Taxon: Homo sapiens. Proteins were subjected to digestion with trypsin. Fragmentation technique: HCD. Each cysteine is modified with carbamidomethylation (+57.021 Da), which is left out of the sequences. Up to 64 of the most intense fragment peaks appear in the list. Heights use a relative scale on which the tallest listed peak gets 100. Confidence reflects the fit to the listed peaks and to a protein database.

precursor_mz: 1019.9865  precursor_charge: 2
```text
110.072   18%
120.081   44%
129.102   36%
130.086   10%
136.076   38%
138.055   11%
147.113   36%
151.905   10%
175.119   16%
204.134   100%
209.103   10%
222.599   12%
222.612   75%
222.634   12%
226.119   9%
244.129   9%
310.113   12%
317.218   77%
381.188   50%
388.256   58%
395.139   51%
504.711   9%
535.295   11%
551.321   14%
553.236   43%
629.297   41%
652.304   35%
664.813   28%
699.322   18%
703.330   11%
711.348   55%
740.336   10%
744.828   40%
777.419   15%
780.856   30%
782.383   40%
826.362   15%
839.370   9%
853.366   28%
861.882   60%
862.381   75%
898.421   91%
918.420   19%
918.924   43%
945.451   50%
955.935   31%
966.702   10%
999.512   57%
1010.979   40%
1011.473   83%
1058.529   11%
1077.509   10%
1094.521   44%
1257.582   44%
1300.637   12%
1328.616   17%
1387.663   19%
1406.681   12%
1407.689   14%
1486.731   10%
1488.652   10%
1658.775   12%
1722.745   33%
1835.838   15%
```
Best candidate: KDHGDVSNQLYACYAIGK
Probability: 0.99
Mods: only the fixed ones
Molecular formula: C88H135N25O29S
Monoisotopic mass: 2037.9578 Da
Precursor error: +0.3 ppm
Matched intensity: 77%
Protein match: V-type proton ATPase subunit B, kidney isoform (ATP6V1B1, P15313)
Residues: 407-424
Organism: Homo sapiens
Measured neutral mass: 2037.958 Da
Assignments:
ion	m/z
y1	147.113
y2	204.134
y3	317.218
y4	388.256
y5	551.321
y6	711.348
y7	782.383
y8	945.451
y9	1058.529
y11	1300.637
y12	1387.663
y13	1486.731
y15	1658.775
y16^2+	898.421
y17^2+	955.935
b2	244.129
b3	381.188
b5	553.236
b6	652.304
b8	853.366
b10	1094.521
b11	1257.582
b11^2+	629.297
b12	1328.616
b12^2+	664.813
b13	1488.652
b13^2+	744.828
b14^2+	826.362
b15	1722.745
b15^2+	861.882
b16	1835.838
b16^2+	918.420
y1-H2O	129.102
y1-NH3	130.086
b2-H2O	226.119
prec-H2O^2+	1010.979
prec-NH3^2+	1011.473
int(DHG)	310.113
int(YAC)	395.139
imm H	110.072
imm Y	136.076
b15^2+ isotope	862.381